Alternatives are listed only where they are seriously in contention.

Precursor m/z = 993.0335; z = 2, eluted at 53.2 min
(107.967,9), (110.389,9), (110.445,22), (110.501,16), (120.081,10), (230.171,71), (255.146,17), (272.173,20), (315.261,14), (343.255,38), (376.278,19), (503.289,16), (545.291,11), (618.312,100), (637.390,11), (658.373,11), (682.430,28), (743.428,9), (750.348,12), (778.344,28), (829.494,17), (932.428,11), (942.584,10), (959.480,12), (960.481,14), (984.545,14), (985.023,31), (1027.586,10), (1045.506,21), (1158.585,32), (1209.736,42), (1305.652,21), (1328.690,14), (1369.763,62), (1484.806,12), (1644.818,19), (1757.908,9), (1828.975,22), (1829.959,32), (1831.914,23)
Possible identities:
#1 [TMT6plex]-NNSIWDELFFNK[TMT6plex]	fairly high, 90%
Theoretical neutral mass: 1984.0460 Da
Precursor error: +3.2 ppm
From protein: Long-chain-fatty-acid--CoA ligase 6 (Acsl6, P33124)
Protein's organism: Rattus norvegicus
Measured neutral mass: 1984.052 Da
Residues whose order the peaks leave open: N1-S3, W5-D6, E7-F9, F10-N11
Ions assigned:
  230.17 tag ion
  376.28 y1
  960.48 b6 isotope
  959.48 b6
  658.37 b4
  637.39 y3
  545.29 b3
  120.08 immonium F

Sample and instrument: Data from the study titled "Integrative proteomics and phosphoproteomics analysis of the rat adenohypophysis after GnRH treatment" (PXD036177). Sample organism: Rattus norvegicus. The sample: material: adenohypophysis; multiplexed conditions: negative control and GnRH (gonadorelin) treated. The proteins had been digested by trypsin. Tandem mass spectra were obtained on Q Exactive HF by means of HCD fragmentation.